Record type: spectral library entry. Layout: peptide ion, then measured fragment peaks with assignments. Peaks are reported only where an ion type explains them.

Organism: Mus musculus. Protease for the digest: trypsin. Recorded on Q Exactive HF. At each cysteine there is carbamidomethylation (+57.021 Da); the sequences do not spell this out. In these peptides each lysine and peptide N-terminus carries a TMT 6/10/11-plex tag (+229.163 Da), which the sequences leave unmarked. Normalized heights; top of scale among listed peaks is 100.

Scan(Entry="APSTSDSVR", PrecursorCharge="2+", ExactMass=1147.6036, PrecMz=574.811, peaks=[(875.432, 6, "b7"), (857.423, 3, "b7-H2O"), (848.413, 24, "y8"), (847.438, 2, "a7"), (831.387, 5, "y8-NH3"), (830.402, 4, "y8-H2O"), (788.401, 20, "b6"), (751.359, 5, "y7"), (673.374, 3, "b5"), (664.328, 4, "y6"), (586.341, 5, "b4"), (568.330, 4, "b4-H2O"), (565.805, 2, "p-H2O²⁺"), (563.280, 3, "y5"), (558.346, 3, "a4"), (488.200, 10, "internal PSTSD"), (485.293, 6, "b3"), (476.247, 4, "y4"), (467.282, 3, "b3-H2O"), (459.221, 3, "y4-NH3"), (391.147, 1, "internal STSD"), (373.172, 1, "internal PSTS"), (361.220, 48, "y3"), (344.193, 3, "y3-NH3"), (343.209, 3, "y3-H2O"), (301.208, 32, "b1"), (286.140, 2, "internal PST"), (274.188, 4, "y2"), (273.213, 33, "a1"), (268.130, 4, "internal PST-H2O"), (257.161, 4, "y2-NH3"), (230.171, 100, "tag ion"), (203.067, 3, "internal SD"), (187.108, 5, "internal SV"), (185.093, 5, "internal PS"), (175.119, 51, "y1"), (167.082, 4, "internal PS-H2O"), (159.113, 11, "internal SV-CO"), (158.093, 15, "y1-NH3"), (157.098, 2, "internal PS-CO")])
How sure: confident